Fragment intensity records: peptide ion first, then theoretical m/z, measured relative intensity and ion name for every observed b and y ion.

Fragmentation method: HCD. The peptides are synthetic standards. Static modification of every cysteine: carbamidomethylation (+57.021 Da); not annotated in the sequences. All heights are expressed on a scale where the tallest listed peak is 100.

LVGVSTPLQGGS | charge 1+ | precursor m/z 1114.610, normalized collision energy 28
106.050 (I=1) "y(1)+"
163.071 (I=1) "y(2)+"
213.160 (I=2) "b(2)+"
220.093 (I=1) "y(3)+"
270.181 (I=3) "b(3)+"
348.151 (I=13) "y(4)+"
369.250 (I=5) "b(4)+"
456.282 (I=1) "b(5)+"
461.235 (I=2) "y(5)+"
557.329 (I=6) "b(6)+"
558.288 (I=100) "y(6)+"
654.382 (I=1) "b(7)+"
659.336 (I=11) "y(7)+"
746.368 (I=3) "y(8)+"
767.466 (I=2) "b(8)+"
845.436 (I=1) "y(9)+"
895.525 (I=3) "b(9)+"
902.458 (I=3) "y(10)+"
952.546 (I=1) "b(10)+"
1001.526 (I=1) "y(11)+"
1009.568 (I=1) "b(11)+"

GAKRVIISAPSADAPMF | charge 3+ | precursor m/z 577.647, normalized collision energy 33
166.086 (I=100) "y(1)+"
297.127 (I=10) "y(2)+"
394.180 (I=28) "y(3)+"
448.787 (I=5) "b(9)++"
497.314 (I=5) "b(10)++"
540.830 (I=9) "b(11)++"
576.348 (I=8) "b(12)++"
633.862 (I=59) "b(13)++"
669.380 (I=42) "b(14)++"
717.907 (I=5) "b(15)++"
738.498 (I=8) "b(7)+"
896.568 (I=31) "b(9)+"
1337.754 (I=6) "b(14)+"

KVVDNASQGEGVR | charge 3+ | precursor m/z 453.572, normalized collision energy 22
175.119 (I=5) "y(1)+"
228.171 (I=1) "b(2)+"
230.629 (I=1) "y(4)++"
259.140 (I=4) "y(5)++"
274.187 (I=2) "y(2)+"
278.658 (I=3) "b(5)++"
314.177 (I=18) "b(6)++"
323.169 (I=10) "y(6)++"
327.239 (I=5) "b(3)+"
331.209 (I=23) "y(3)+"
357.693 (I=14) "b(7)++"
366.685 (I=9) "y(7)++"
402.204 (I=1) "y(8)++"
421.722 (I=2) "b(8)++"
450.233 (I=5) "b(9)++"
460.251 (I=12) "y(4)+"
514.754 (I=1) "b(10)++"
516.739 (I=1) "y(10)++"
517.273 (I=100) "y(5)+"
556.309 (I=23) "b(5)+"
566.273 (I=1) "y(11)++"
615.807 (I=1) "y(12)++"
627.346 (I=40) "b(6)+"
645.331 (I=37) "y(6)+"
714.378 (I=16) "b(7)+"
732.363 (I=13) "y(7)+"
803.401 (I=1) "y(8)+"
842.437 (I=4) "b(8)+"
899.458 (I=3) "b(9)+"
1032.470 (I=1) "y(10)+"

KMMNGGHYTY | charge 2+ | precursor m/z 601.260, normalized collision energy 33
182.081 (I=100) "y(1)+"
260.143 (I=8) "b(2)+"
283.129 (I=46) "y(2)+"
378.668 (I=81) "b(7)++"
391.183 (I=8) "b(3)+"
446.192 (I=32) "y(3)+"
460.199 (I=22) "b(8)++"
510.723 (I=27) "b(9)++"
583.251 (I=10) "y(4)+"
619.269 (I=25) "b(6)+"
756.328 (I=90) "b(7)+"
811.337 (I=13) "y(7)+"
919.391 (I=19) "b(8)+"
942.377 (I=20) "y(8)+"
1020.439 (I=8) "b(9)+"
1073.418 (I=21) "y(9)+"

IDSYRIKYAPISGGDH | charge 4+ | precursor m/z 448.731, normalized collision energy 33
156.077 (I=100) "y(1)+"
229.118 (I=14) "b(2)+"
236.593 (I=8) "y(5)++"
271.104 (I=13) "y(2)+"
328.125 (I=14) "y(3)+"
341.661 (I=11) "y(7)++"
385.147 (I=39) "y(4)+"
403.221 (I=6) "b(10)+++"
472.179 (I=97) "y(5)+"
520.282 (I=3) "b(8)++"
521.935 (I=3) "y(14)+++"
555.801 (I=17) "b(9)++"
560.278 (I=3) "y(15)+++"
585.263 (I=10) "y(6)+"
604.327 (I=3) "b(10)++"
635.315 (I=7) "b(5)+"
682.315 (I=11) "y(7)+"
748.399 (I=3) "b(6)+"
876.494 (I=3) "b(7)+"
1110.594 (I=3) "b(9)+"

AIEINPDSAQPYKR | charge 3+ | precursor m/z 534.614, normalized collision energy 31
175.119 (I=10) "y(1)+"
185.128 (I=41) "b(2)+"
282.169 (I=1) "y(4)++"
303.214 (I=2) "y(2)+"
314.171 (I=15) "b(3)+"
425.233 (I=11) "y(7)++"
427.255 (I=1) "b(4)+"
466.277 (I=1) "y(3)+"
482.746 (I=5) "y(8)++"
531.272 (I=100) "y(9)++"
541.298 (I=1) "b(5)+"
563.330 (I=39) "y(4)+"
588.294 (I=58) "y(10)++"
644.836 (I=22) "y(11)++"
691.389 (I=10) "y(5)+"
709.357 (I=56) "y(12)++"
714.362 (I=1) "b(13)++"
762.426 (I=7) "y(6)+"
765.899 (I=2) "y(13)++"
849.458 (I=17) "y(7)+"
911.447 (I=1) "b(9)+"
964.485 (I=8) "y(8)+"
1061.537 (I=39) "y(9)+"
1175.580 (I=6) "y(10)+"

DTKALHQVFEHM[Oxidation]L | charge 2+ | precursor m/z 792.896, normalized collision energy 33
132.102 (I=5) "y(1)+"
217.082 (I=12) "b(2)+"
279.137 (I=45) "y(2)+"
345.177 (I=22) "b(3)+"
397.711 (I=6) "b(7)++"
416.214 (I=100) "b(4)+"
529.298 (I=28) "b(5)+"
585.292 (I=9) "y(9)++"
585.301 (I=9) "b(10)++"
653.831 (I=64) "b(11)++"
666.357 (I=34) "b(6)+"
684.858 (I=8) "y(11)++"
692.307 (I=20) "y(5)+"
791.376 (I=11) "y(6)+"
794.416 (I=28) "b(7)+"
893.484 (I=22) "b(8)+"
919.434 (I=10) "y(7)+"
1040.552 (I=18) "b(9)+"
1056.493 (I=32) "y(8)+"
1169.577 (I=40) "y(9)+"
1169.595 (I=40) "b(10)+"
1240.614 (I=10) "y(10)+"
1306.654 (I=10) "b(11)+"

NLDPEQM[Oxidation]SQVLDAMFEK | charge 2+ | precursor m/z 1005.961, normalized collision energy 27
147.113 (I=2) "y(1)+"
228.134 (I=13) "b(2)+"
276.155 (I=3) "y(2)+"
343.161 (I=7) "b(3)+"
423.224 (I=8) "y(3)+"
554.264 (I=4) "y(4)+"
625.301 (I=9) "y(5)+"
721.836 (I=2) "y(12)++"
740.328 (I=7) "y(6)+"
834.884 (I=100) "y(14)++"
844.351 (I=2) "b(7)+"
853.412 (I=13) "y(7)+"
892.398 (I=20) "y(15)++"
931.383 (I=2) "b(8)+"
948.940 (I=4) "y(16)++"
952.481 (I=8) "y(8)+"
1080.539 (I=4) "y(9)+"
1158.510 (I=2) "b(10)+"
1167.571 (I=11) "y(10)+"
1314.607 (I=7) "y(11)+"
1442.665 (I=6) "y(12)+"
1668.761 (I=8) "y(14)+"

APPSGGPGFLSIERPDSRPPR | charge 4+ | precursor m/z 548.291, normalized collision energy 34
169.097 (I=23) "b(2)+"
175.119 (I=16) "y(1)+"
266.150 (I=1) "b(3)+"
272.172 (I=2) "y(2)+"
306.682 (I=100) "y(5)++"
369.224 (I=8) "y(3)+"
412.722 (I=1) "y(7)++"
490.773 (I=5) "y(8)++"
542.962 (I=1) "y(14)+++"
555.294 (I=1) "y(9)++"
575.313 (I=13) "y(15)+++"
594.320 (I=10) "y(16)+++"
611.836 (I=2) "y(10)++"
612.358 (I=7) "y(5)+"
613.327 (I=15) "y(17)+++"
642.338 (I=21) "y(18)+++"
655.352 (I=9) "y(11)++"
674.689 (I=56) "y(19)+++"
707.040 (I=2) "y(20)+++"
711.894 (I=7) "y(12)++"
785.428 (I=2) "y(13)++"
813.939 (I=4) "y(14)++"
862.466 (I=8) "y(15)++"
890.976 (I=4) "y(16)++"
911.466 (I=3) "b(18)++"
919.487 (I=13) "y(17)++"
963.003 (I=16) "y(18)++"
968.484 (I=1) "b(11)+"

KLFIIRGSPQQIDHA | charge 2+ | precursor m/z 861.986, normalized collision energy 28
227.114 (I=88) "y(2)+"
242.186 (I=5) "b(2)+"
342.141 (I=53) "y(3)+"
455.225 (I=21) "y(4)+"
502.339 (I=6) "b(4)+"
583.283 (I=10) "y(5)+"
634.877 (I=16) "b(11)++"
691.419 (I=10) "b(12)++"
741.397 (I=27) "y(13)++"
748.933 (I=35) "b(13)++"
771.524 (I=9) "b(6)+"
797.939 (I=12) "y(14)++"
808.395 (I=22) "y(7)+"
817.462 (I=100) "b(14)++"
915.577 (I=28) "b(8)+"
952.448 (I=11) "y(9)+"
1108.549 (I=7) "y(10)+"
1140.689 (I=16) "b(10)+"
1268.747 (I=18) "b(11)+"
1334.718 (I=5) "y(12)+"
1381.831 (I=23) "b(12)+"
1496.858 (I=31) "b(13)+"